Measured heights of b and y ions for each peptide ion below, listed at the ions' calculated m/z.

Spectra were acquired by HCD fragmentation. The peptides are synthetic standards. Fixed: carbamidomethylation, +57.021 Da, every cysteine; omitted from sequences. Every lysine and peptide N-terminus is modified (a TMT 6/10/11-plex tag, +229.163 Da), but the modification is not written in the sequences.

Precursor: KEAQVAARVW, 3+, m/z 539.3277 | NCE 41
205.10	17	y1
294.22	8	b1(2+)
304.17	7	y2
358.74	35	b2(2+)
394.26	23	b3(2+)
458.29	100	b4(2+)
460.27	4	y3
507.82	58	b5(2+)
531.30	6	y4
543.34	64	b6(2+)
578.86	34	b7(2+)
602.34	22	y5
701.41	17	y6
716.47	4	b2
787.51	3	b3
829.47	11	y7
900.51	18	y8
915.57	6	b4
1014.63	3	b5
1029.55	14	y9
1085.67	2	b6
1156.71	1	b7

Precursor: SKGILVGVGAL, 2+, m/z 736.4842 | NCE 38
132.10	7	y1
203.14	5	y2
260.16	3	y3
317.20	1	b1
416.25	1	y5
479.33	57	b5(2+)
528.86	43	b6(2+)
557.37	100	b7(2+)
606.91	31	b8(2+)
635.42	48	b9(2+)
670.94	14	b10(2+)
674.46	1	b2
731.48	3	b3
844.57	6	b4
957.65	7	b5
1056.72	4	b6
1113.74	5	b7
1212.81	1	b8

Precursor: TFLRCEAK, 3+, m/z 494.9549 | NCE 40
331.22	25	b1
368.70	3	y4(2+)
374.24	17	b4(2+)
376.28	100	y1
447.31	68	y2
454.25	9	b5(2+)
478.29	63	b2
503.29	4	y6(2+)
518.78	9	b6(2+)
554.29	7	b7(2+)
576.36	24	y3
576.82	13	y7(2+)
591.37	29	b3
736.39	34	y4

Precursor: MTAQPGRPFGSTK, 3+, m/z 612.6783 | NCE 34
311.19	3	y4(2+)
361.21	22	b1
376.28	11	y1
433.25	20	y6(2+)
462.26	12	b2
477.32	7	y2
486.27	100	b7(2+)
511.30	1	y7(2+)
533.30	20	b3
534.79	1	b8(2+)
564.36	8	y3
588.34	26	y9(2+)
608.33	4	b9(2+)
621.38	27	y4
636.84	2	b10(2+)
652.37	7	y10(2+)
661.35	55	b4
687.89	13	y11(2+)
730.88	2	b12(2+)
738.41	30	y12(2+)
768.45	7	y5
815.43	4	b6
865.50	55	y6
1175.67	2	y9

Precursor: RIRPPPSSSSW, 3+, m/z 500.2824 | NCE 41
193.64	5	b1(2+)
205.10	100	y1
292.13	34	y2
328.23	4	b3(2+)
376.76	2	b4(2+)
386.27	25	b1
425.28	6	b5(2+)
473.81	14	b6(2+)
499.36	5	b2
517.33	24	b7(2+)
560.84	30	b8(2+)
604.36	29	b9(2+)
647.88	9	b10(2+)
655.46	14	b3
747.33	2	y7

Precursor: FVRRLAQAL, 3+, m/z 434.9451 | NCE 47
132.10	100	y1
203.14	14	y2
316.71	37	b3(2+)
377.24	86	b1
394.76	20	b4(2+)
451.30	10	b5(2+)
476.31	45	b2
486.82	73	b6(2+)
550.85	4	b7(2+)
586.37	4	b8(2+)
632.41	18	b3
671.42	2	y6
972.63	2	b6

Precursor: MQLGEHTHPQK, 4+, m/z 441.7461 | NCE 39
301.20	50	y3(2+)
361.21	80	b1
369.73	7	y4(2+)
376.28	87	y1
420.25	4	y5(2+)
463.24	10	b6(2+)
488.78	5	y6(2+)
489.27	94	b2
504.33	73	y2
513.77	8	b7(2+)
553.30	3	y7(2+)
581.81	10	y8(2+)
601.39	100	y3
659.37	20	b4
738.45	5	y4
788.42	31	b5
839.49	4	y5
925.48	6	b6

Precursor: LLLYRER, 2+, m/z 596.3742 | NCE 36
175.12	100	y1
343.25	61	b1
444.80	13	b5(2+)
456.34	32	b2
509.32	14	b6(2+)
569.42	20	b3
732.49	11	b4
736.41	24	y5
849.49	33	y6
888.59	14	b5
1017.63	48	b6

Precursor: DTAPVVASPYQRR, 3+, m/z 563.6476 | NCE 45
175.12	27	y1
331.22	1	y2
345.20	14	b1
360.20	5	y5(2+)
403.72	3	y6(2+)
439.24	1	y7(2+)
446.24	24	b2
488.77	2	y8(2+)
517.28	100	b3
586.83	6	y10(2+)
614.33	14	b4
622.34	2	y4
672.87	3	y12(2+)
713.40	39	b5
719.39	5	y5
806.43	2	y6
812.47	5	b6
877.46	3	y7
883.51	2	b7
976.53	2	y8
1172.65	1	y10